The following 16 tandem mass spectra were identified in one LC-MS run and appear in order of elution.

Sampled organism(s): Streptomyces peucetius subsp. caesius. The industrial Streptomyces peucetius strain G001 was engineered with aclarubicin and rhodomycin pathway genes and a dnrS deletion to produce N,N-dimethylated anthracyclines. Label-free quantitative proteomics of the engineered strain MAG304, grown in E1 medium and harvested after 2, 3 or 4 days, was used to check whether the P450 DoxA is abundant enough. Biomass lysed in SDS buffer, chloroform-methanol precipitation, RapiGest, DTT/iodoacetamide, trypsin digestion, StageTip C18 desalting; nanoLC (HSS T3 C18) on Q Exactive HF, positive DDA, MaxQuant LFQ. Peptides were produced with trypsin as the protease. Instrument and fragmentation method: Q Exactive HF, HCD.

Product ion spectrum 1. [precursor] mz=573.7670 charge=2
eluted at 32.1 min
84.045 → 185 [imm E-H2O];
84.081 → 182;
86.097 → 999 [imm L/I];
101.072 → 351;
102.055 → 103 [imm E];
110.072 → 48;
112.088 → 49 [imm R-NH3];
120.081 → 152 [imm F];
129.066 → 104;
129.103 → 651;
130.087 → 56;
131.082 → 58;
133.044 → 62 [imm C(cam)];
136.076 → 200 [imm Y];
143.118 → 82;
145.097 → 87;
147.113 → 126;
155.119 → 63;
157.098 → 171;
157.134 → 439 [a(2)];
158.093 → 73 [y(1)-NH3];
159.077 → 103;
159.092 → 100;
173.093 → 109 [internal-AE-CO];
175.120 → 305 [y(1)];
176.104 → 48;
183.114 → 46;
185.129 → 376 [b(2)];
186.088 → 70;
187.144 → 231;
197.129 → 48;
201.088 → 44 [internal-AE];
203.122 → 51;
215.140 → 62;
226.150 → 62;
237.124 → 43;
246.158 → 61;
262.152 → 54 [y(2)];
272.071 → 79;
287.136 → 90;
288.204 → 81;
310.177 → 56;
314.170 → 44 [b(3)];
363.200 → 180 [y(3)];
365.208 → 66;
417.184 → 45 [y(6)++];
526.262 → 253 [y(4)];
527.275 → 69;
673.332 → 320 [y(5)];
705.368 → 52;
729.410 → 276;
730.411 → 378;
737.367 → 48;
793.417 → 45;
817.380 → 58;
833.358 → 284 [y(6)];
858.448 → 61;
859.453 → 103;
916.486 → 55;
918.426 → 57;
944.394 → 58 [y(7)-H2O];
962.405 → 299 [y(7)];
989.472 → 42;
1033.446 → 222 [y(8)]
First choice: IAEC(cam)FYTSR
How sure: firm
Source protein: Pyruvate dehydrogenase E1 component (aceE, A0ABY6I4F2)
Order not shown by the fragments: none

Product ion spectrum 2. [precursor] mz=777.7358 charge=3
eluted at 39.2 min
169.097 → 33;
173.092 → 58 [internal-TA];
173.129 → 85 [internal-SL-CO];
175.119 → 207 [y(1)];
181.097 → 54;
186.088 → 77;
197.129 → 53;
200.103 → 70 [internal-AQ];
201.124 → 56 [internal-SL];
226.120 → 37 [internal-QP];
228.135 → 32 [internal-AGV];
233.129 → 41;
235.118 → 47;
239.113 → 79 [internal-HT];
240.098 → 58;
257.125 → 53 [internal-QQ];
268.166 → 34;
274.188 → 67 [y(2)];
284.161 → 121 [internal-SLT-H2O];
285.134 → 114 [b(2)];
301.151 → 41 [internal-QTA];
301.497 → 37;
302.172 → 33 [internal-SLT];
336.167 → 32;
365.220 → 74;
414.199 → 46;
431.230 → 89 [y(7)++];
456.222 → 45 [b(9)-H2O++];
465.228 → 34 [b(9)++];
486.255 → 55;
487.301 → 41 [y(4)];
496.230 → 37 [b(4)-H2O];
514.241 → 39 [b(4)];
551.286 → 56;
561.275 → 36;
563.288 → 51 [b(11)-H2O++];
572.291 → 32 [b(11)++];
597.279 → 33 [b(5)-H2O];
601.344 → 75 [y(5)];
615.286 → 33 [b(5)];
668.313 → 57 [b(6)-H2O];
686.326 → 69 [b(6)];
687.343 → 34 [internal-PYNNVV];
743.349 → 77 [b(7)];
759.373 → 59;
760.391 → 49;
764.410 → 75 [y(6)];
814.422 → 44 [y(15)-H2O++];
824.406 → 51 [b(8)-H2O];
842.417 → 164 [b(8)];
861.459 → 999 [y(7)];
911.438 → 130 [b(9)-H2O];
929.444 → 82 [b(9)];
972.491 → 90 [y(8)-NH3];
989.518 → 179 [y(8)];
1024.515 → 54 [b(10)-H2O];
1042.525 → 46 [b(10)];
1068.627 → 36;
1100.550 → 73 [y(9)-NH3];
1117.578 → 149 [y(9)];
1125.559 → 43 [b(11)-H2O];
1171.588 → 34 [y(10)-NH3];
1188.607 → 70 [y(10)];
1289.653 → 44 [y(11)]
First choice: FHTQTAGVSLTAQQPYNNVVR
How sure: firm
Source protein: Methylmalonyl-CoA mutase family protein (OGH68_25270, A0ABY6IBS6)
Order not shown by the fragments: F1-H2, T3-Q4, N18-V19

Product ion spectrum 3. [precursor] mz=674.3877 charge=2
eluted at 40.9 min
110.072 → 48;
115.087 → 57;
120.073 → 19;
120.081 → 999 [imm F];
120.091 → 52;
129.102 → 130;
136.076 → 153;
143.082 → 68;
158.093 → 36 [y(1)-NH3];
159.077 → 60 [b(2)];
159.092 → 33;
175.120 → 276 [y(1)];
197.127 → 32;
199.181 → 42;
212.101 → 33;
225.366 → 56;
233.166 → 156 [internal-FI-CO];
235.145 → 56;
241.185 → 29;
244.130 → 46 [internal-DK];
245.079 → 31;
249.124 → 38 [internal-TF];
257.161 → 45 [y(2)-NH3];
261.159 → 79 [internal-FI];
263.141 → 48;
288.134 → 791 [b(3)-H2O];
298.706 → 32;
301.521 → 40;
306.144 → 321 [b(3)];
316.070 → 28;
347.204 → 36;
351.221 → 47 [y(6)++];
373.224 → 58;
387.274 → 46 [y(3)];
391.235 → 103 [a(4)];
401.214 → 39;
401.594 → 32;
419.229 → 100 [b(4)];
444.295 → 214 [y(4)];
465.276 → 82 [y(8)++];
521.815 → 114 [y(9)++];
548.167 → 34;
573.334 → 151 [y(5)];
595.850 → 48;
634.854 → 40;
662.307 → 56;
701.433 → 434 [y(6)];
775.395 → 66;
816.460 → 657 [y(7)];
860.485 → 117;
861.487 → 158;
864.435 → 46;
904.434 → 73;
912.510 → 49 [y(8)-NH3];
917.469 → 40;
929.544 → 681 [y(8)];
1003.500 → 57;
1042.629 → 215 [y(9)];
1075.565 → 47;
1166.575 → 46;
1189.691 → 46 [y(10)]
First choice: GTFIIDKEGIVR
How sure: firm
Order not shown by the fragments: G1-T2, I10-V11

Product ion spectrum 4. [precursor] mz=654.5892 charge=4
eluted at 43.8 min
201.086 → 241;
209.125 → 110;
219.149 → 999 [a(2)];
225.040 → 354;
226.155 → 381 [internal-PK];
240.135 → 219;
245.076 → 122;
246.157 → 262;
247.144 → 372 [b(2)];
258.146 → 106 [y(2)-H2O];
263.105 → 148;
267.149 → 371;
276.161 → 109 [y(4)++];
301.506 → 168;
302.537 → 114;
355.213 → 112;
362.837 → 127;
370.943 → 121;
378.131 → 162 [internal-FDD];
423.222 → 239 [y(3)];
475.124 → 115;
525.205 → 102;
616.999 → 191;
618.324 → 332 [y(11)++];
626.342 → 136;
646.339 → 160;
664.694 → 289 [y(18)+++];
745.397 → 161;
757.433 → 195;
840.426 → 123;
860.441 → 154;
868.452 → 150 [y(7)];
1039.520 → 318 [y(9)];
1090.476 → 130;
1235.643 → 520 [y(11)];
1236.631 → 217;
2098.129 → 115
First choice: VFFDDPKAFGQKPVGNGPYKFEK
How sure: good
Order not shown by the fragments: V1-F2, F3-D5, P6-K12, P13-V14, G15-N16, G17-Y19, F21-K23

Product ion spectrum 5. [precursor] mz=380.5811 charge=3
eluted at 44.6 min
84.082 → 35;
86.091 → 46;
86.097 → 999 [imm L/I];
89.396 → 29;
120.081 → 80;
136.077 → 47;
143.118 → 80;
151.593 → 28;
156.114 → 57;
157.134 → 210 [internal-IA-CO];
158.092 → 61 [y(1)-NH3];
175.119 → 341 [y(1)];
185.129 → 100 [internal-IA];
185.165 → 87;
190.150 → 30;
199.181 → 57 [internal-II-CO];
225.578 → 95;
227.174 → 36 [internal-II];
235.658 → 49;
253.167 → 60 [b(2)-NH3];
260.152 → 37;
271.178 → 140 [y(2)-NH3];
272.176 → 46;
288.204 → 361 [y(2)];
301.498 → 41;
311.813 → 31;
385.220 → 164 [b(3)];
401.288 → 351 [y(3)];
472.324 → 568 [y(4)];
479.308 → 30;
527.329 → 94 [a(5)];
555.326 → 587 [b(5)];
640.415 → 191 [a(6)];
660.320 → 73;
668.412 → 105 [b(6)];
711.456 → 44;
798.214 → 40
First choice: LRDIGIAIIR
How sure: firm
Source protein: Carbamoyl phosphate synthase large chain (carB, A0ABY6I2E7)
Order not shown by the fragments: L1-D3, I4-G5

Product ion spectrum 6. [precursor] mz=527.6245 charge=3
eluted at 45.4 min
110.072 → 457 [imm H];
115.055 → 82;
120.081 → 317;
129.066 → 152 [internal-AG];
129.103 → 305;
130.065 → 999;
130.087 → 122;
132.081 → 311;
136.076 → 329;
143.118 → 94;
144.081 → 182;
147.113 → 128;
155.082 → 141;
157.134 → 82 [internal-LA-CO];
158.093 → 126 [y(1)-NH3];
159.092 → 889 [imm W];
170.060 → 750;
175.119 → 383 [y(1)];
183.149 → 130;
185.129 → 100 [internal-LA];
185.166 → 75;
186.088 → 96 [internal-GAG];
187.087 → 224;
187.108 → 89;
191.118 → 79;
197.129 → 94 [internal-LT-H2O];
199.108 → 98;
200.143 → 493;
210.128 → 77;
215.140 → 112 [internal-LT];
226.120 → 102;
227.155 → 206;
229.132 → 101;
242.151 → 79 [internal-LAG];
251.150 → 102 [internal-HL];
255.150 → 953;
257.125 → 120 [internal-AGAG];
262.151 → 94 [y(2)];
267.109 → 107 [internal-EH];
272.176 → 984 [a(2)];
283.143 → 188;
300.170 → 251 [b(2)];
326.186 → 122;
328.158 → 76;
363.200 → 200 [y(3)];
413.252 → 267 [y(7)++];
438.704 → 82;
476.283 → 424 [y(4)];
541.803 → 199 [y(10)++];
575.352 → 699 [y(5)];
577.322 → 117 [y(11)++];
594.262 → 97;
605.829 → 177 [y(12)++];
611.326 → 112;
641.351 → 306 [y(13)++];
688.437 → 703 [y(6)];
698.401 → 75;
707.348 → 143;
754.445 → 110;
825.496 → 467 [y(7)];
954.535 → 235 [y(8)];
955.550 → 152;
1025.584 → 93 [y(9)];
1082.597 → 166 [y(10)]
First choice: WLAGAGAEHLVLTSR
How sure: firm
Order not shown by the fragments: W1-L2

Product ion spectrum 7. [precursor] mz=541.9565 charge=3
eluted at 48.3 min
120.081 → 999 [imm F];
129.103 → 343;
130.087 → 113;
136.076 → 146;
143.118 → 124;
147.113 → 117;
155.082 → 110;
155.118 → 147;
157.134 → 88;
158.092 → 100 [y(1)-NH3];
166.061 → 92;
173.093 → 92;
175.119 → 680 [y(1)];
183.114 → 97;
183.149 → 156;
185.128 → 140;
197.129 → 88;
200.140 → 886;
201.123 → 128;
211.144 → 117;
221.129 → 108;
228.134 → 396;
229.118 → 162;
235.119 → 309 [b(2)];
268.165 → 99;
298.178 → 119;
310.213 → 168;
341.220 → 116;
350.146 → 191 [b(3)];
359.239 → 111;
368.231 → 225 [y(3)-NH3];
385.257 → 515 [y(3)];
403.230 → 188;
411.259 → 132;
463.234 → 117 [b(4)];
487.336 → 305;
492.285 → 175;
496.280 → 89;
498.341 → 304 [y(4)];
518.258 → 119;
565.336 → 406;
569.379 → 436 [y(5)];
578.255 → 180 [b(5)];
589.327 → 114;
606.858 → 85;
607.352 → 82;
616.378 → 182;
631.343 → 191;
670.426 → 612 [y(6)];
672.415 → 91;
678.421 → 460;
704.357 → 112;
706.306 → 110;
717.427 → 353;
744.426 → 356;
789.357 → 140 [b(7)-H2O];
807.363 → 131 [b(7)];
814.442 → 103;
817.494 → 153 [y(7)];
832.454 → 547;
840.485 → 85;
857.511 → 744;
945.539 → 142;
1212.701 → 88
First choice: PHDIDQTFTALPLR
How sure: firm
Source protein: TldD/PmbA family protein (OGH68_07895, A0ABY6I3C1)
Order not shown by the fragments: P1-H2, Q6-T7, P12-L13

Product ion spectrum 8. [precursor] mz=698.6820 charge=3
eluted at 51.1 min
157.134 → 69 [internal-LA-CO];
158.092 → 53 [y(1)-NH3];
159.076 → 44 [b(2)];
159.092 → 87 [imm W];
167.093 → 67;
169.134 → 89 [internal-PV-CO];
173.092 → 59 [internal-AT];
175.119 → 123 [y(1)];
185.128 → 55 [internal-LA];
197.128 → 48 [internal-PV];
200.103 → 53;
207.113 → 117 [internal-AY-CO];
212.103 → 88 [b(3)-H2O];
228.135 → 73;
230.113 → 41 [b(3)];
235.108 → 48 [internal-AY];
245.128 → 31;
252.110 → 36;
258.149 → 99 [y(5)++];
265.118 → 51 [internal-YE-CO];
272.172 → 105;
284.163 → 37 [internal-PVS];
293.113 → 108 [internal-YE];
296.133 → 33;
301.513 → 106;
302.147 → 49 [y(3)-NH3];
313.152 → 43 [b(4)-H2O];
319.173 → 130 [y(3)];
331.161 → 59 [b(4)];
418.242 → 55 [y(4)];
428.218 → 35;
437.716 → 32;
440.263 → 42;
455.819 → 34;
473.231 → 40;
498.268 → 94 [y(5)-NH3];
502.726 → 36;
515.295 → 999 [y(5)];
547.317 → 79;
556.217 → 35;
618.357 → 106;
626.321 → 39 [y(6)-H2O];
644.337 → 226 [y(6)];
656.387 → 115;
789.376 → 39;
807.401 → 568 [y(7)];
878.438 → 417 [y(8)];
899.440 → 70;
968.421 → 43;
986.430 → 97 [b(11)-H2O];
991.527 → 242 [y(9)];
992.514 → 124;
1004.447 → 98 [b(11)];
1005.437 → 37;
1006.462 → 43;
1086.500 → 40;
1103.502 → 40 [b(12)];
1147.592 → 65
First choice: ASATTQGSGWGVLAYEPVSGR
How sure: firm
Source protein: Superoxide dismutase (OGH68_11990, A0ABY6I5M7)
Order not shown by the fragments: A1-S2, T5-G11, S19-G20

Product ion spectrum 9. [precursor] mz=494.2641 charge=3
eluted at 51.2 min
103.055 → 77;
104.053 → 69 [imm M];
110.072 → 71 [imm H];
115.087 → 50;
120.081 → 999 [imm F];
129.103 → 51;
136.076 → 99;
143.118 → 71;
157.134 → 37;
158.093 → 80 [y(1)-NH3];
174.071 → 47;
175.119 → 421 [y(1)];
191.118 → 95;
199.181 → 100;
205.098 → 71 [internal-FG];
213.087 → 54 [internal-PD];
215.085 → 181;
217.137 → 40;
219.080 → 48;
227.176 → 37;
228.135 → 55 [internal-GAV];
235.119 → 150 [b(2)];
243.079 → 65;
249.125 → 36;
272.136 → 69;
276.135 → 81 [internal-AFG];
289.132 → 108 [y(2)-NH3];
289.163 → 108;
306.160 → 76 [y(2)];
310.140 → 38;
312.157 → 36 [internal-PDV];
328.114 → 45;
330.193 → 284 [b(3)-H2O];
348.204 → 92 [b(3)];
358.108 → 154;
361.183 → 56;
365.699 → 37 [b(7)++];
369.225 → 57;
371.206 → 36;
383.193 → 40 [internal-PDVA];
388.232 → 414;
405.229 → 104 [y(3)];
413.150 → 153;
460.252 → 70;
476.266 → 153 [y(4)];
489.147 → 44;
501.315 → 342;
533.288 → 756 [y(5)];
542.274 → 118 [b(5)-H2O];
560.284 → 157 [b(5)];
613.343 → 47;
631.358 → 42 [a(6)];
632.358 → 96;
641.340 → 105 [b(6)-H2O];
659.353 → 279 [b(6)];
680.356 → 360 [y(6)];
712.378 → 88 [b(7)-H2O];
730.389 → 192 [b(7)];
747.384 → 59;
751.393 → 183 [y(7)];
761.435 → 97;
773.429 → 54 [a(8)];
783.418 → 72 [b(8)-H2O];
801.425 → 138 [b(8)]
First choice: HPLPDVAAFGAVMR
How sure: firm
Order not shown by the fragments: H1-P2, P4-D5

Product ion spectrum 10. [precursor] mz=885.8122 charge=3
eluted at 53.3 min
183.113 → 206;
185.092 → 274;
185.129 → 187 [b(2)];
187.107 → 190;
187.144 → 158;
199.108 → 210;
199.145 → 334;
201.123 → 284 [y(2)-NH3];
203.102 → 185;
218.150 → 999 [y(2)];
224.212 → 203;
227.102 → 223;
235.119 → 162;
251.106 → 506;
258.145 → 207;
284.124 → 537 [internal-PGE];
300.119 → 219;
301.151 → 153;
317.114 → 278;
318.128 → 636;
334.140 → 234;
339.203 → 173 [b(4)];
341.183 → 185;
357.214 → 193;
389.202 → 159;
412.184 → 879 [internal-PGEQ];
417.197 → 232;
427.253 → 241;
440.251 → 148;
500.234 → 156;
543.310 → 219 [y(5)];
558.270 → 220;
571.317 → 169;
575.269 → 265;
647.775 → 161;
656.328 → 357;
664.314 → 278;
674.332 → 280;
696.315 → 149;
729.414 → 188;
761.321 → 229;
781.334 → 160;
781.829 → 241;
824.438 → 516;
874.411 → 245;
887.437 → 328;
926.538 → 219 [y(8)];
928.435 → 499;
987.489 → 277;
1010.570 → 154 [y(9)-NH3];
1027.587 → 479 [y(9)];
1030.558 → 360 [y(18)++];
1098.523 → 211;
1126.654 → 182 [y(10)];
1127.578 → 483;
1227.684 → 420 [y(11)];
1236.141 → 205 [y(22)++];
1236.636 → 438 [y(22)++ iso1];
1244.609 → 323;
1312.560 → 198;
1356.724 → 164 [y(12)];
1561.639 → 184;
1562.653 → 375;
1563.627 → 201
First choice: ALPGEQPHDLLQETVTNIRPLDAK
How sure: good
Source protein: Nicotinate-nucleotide--dimethylbenzimidazole phosphoribosyltransferase (cobT, A0ABY6I4E2)
Order not shown by the fragments: A1-L2, P3-G4, E5-Q6, P7-Q12, N17-R19, P20-D22, A23-K24

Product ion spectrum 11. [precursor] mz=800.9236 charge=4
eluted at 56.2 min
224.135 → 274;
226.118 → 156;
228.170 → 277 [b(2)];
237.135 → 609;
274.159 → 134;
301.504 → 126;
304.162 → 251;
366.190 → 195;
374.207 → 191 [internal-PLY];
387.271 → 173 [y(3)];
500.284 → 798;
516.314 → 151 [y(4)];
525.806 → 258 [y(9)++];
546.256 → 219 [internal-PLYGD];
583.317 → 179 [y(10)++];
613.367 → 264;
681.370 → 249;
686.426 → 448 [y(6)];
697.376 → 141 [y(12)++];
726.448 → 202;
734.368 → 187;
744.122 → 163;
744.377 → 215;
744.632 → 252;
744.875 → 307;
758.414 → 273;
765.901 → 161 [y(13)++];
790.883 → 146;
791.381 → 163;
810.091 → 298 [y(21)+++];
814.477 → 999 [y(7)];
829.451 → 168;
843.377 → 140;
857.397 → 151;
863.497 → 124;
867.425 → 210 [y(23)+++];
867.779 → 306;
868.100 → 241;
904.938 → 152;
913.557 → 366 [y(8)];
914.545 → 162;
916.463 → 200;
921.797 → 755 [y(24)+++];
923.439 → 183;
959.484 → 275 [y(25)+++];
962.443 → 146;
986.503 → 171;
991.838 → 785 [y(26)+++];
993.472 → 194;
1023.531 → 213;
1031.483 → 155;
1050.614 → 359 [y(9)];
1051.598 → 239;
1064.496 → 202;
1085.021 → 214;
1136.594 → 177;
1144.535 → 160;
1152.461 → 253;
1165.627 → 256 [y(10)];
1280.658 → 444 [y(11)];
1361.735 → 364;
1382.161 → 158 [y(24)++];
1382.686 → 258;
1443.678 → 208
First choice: KVPLYGDGGNVRDWLHIDDHVQGIELVR
How sure: firm
Source protein: dTDP-glucose 4,6-dehydratase (rfbB, A0ABY6I541)
Order not shown by the fragments: K1-V2, G6-D7, G8-L15, G23-I24, L26-R28

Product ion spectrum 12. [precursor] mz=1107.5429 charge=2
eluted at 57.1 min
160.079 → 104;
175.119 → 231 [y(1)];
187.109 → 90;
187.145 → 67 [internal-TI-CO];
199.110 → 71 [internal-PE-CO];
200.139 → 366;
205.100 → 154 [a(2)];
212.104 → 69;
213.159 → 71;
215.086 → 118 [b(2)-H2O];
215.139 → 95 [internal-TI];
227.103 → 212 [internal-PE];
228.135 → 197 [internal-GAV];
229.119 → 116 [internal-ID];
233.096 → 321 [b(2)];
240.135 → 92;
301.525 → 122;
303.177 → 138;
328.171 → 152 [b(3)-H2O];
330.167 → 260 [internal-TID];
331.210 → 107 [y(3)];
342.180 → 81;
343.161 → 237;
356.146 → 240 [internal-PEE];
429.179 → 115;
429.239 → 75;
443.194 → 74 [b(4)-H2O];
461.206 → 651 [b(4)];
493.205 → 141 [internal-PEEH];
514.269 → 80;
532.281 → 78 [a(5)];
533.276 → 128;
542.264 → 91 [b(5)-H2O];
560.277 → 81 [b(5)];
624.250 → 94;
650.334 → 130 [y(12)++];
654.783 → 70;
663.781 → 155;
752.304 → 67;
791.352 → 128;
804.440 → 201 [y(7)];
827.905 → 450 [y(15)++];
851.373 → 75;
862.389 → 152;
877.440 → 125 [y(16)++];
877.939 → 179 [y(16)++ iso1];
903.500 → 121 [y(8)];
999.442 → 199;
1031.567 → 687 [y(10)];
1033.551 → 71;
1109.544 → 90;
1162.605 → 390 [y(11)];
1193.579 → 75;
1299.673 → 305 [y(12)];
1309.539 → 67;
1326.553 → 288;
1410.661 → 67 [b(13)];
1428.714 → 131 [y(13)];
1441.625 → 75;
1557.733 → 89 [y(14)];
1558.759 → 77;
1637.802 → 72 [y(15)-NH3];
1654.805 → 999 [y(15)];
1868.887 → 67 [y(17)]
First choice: MTIDVPEEHMGAVTQLMGVR
How sure: firm
Source protein: Large ribosomal subunit assembly factor BipA (typA, A0ABY6IB10)
Order not shown by the fragments: M1-T2, G11-A12, T14-M17, G18-V19

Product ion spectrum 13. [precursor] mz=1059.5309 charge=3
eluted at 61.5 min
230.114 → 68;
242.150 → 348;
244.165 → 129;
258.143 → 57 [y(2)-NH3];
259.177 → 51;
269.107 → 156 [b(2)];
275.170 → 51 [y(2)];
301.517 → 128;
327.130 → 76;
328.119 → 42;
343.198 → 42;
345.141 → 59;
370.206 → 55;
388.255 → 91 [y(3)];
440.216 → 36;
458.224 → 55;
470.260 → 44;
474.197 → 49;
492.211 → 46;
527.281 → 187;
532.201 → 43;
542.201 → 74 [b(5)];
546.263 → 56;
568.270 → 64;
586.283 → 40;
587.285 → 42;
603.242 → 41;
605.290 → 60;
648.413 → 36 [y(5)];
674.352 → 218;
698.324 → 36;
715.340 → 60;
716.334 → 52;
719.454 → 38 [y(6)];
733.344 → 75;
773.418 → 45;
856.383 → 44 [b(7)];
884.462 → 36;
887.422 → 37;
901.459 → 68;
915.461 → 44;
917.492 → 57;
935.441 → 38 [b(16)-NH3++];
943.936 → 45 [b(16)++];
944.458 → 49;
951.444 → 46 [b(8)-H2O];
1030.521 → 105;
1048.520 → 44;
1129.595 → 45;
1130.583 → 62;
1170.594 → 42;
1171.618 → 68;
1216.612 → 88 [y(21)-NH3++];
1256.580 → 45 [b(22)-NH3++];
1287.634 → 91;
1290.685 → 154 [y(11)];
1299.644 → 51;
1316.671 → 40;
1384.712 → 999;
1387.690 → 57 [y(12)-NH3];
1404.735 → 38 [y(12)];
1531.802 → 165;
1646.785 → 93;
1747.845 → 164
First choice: HMGTDWKIELDGKNFNPQQMSAFILQK
How sure: good
Source protein: Chaperone protein DnaK (dnaK, A0ABY6IB50)
Order not shown by the fragments: H1-M2, G3-D5, W6-K7, I8-F15, P17-S21, F23-I24, Q26-K27
Likely co-fragmented peptide: GALQTDFPASVEQVFGPEPK (2+, m/z 1059.03): b(3) 242.15, y(2) 244.17, b(4) 370.21, y(4) 470.26, y(5) 527.28, b(6) 586.28, y(6) 674.35, y(7) 773.42, y(9) 1030.52, y(10) 1129.60, y(13) 1384.71, y(16) 1747.85

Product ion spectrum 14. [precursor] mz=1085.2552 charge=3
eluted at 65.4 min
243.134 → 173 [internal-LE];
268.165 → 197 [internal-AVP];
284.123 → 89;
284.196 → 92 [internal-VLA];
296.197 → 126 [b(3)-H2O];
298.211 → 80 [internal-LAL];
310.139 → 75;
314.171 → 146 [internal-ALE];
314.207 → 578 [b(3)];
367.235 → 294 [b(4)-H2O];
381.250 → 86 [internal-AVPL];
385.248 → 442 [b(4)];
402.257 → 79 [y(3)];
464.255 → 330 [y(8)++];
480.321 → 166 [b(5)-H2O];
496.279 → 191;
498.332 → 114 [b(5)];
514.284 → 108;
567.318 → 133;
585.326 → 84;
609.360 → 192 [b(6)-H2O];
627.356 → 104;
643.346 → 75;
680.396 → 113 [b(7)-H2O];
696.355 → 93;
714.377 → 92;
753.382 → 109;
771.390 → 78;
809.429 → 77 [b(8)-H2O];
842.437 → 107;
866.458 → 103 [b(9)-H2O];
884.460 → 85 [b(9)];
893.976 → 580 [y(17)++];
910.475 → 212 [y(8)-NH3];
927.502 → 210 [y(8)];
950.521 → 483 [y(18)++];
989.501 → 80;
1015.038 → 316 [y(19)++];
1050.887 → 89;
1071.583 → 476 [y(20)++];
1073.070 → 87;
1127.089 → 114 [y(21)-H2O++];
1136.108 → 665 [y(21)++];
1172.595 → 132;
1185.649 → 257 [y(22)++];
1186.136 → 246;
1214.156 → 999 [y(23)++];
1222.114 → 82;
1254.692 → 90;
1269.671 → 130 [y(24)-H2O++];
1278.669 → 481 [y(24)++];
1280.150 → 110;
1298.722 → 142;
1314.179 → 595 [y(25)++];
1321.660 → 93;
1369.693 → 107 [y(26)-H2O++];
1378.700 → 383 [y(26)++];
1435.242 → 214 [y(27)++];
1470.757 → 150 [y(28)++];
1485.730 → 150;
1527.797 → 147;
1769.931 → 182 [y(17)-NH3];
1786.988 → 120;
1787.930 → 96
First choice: TVLALEAEGVELEIPAATSVYAVPLGEEARR
How sure: good
Order not shown by the fragments: T1-L3, P15-V23, P24-E28, A29-R31

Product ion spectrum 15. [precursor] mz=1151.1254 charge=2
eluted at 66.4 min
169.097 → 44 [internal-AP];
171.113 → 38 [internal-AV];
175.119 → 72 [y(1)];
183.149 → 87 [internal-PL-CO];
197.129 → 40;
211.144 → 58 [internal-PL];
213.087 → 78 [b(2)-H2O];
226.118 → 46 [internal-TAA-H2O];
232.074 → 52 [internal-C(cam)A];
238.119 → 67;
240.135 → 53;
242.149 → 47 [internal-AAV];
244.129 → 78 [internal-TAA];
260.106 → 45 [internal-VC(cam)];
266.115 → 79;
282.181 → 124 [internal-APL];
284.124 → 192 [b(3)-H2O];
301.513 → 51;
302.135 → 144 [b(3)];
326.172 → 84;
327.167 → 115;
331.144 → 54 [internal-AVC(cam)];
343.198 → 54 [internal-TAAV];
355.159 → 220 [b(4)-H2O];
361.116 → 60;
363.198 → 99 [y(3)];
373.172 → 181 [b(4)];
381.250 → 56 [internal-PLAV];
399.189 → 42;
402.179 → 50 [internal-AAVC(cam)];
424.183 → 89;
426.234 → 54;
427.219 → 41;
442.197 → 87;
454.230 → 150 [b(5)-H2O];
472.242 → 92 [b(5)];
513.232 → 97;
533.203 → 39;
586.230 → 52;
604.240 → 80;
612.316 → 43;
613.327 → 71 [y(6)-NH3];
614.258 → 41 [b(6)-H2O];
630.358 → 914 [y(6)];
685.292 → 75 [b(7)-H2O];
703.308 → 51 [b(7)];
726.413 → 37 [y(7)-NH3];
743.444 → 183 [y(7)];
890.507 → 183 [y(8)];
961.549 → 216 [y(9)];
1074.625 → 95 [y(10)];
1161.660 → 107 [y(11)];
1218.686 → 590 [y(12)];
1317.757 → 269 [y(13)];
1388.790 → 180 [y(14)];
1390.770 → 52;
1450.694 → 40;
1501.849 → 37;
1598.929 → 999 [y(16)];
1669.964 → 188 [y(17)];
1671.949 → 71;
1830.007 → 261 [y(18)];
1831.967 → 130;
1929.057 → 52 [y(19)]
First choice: ETAAVC(cam)APLAVGSLAFLPGLSTR
How sure: firm
Order not shown by the fragments: E1-A3, P8-L9, P18-L20, S21-T22

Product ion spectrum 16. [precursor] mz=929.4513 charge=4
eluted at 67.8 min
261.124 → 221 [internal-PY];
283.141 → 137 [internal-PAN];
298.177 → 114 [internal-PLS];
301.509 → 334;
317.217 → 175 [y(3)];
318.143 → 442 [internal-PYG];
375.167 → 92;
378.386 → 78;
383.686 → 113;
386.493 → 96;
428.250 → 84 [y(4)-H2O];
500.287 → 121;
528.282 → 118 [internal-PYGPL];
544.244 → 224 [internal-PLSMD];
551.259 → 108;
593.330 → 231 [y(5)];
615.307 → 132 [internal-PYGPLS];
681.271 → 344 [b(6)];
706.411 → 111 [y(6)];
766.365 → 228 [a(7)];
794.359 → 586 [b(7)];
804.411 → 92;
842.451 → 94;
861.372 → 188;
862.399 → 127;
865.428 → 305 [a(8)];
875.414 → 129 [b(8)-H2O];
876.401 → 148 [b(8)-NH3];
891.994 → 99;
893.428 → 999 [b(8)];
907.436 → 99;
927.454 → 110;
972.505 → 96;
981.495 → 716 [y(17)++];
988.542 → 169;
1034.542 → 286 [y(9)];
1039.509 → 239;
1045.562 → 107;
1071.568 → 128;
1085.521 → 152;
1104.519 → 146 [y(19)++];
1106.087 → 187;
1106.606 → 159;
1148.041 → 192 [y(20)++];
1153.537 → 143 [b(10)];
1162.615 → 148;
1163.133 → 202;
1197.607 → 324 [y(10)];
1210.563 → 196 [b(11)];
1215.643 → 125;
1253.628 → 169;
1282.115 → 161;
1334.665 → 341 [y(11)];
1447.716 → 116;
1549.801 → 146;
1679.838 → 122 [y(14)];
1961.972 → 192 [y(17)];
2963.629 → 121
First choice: GWHDGQLVPYGPLSMDPANMTLHYAQEIFEGLK
How sure: good
Source protein: branched-chain-amino-acid transaminase (OGH68_26125, A0ABY6IF85)
Order not shown by the fragments: G1-Q6, P9-Y10, P12-L13, M15-D16, P17-N19, M20-L22, A25-E27, F29-E30, G31-K33